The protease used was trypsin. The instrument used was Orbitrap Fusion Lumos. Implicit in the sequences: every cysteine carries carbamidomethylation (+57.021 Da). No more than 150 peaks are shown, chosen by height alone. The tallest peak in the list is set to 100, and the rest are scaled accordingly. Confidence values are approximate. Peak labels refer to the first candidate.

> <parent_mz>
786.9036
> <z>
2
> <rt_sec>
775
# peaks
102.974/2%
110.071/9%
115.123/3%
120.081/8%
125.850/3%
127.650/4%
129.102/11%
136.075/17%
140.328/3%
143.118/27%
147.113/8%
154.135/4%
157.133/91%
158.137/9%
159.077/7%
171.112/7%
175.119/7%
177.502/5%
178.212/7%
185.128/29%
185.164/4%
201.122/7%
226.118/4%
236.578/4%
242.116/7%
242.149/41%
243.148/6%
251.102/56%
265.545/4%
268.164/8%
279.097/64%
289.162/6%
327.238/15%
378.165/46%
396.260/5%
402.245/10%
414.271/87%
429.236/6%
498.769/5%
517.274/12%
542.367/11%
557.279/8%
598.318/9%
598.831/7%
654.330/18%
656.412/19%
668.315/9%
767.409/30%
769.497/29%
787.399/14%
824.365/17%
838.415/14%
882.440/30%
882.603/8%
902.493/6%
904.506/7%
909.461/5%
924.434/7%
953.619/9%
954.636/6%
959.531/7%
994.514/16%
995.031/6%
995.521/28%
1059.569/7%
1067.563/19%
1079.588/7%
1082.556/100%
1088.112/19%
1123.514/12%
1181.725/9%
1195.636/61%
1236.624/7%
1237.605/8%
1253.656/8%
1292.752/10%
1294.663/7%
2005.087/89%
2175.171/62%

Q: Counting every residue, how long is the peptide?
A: Peptide length = 13 residues.

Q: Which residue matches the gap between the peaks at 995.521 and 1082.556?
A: With a residue mass of 87.032, serine (S) matches the gap of 87.035.

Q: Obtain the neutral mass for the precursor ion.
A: 1571.793 Da, i.e. (m/z − 1.00728) × 2.

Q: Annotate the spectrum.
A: 175.119 (y1); 289.162 (y2); 402.245 (y3); 517.274 (y4); 654.330 (y5); 767.409 (y6); 882.440 (y7); 995.521 (y8); 1082.556 (y9); 1195.636 (y10); 598.318 (y10^2+); 279.097 (b2); 378.165 (b3); 251.102 (a2); 429.236 (internal-LSLD); 110.071 (imm H); 136.075 (imm Y)

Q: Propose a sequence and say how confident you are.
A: DYVLSLDLHDINR
Assignment confidence: 0.99